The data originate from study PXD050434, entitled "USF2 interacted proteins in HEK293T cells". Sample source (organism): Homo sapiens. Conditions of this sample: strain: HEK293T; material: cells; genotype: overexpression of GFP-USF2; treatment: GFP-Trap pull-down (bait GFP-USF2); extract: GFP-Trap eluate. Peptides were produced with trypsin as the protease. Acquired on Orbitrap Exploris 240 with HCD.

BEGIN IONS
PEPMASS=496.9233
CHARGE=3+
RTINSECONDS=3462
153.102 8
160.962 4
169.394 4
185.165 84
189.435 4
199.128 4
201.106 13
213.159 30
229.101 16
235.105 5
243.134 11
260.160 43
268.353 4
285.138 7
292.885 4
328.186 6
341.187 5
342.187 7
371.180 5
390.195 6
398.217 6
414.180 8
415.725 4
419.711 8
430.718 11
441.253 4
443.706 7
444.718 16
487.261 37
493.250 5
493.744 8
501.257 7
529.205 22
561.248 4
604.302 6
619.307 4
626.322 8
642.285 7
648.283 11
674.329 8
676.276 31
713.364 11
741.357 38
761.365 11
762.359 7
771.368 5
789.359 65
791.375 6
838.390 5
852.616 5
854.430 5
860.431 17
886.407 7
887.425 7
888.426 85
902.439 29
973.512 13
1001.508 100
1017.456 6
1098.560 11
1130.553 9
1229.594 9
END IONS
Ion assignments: 260.160 -> y2, 213.159 -> b2, 328.186 -> b3, 604.302 -> b5, 741.357 -> b6, 371.180 -> b6++, 888.426 -> b7, 444.718 -> b7++, 1001.508 -> b8, 501.257 -> b8++, 1098.560 -> b9, 1229.594 -> b10, 243.134 -> y2-NH3, 185.165 -> a2, 713.364 -> a6, 860.431 -> a7, 973.512 -> a8, 201.106 -> int. PM-CO, 229.101 -> int. PM, 398.217 -> int. HFL, 414.180 -> int. FEH, 529.205 -> int. DFEH, 561.248 -> int. FEHF
Top candidate: VLDFEHFLPMLQ
Conf.: 0.99
Modified residues: none | Intensity explained: 60% | Backbone bonds with an ion: 8 of 11 | Protein match: Myosin light polypeptide 6 (MYL6, P60660) | Taxon: Homo sapiens | Neutral mass: 1487.748 Da | Specificity: one end was not made by the enzyme | Stretches of unproven order: V1-L2, F4-E5, L11-Q12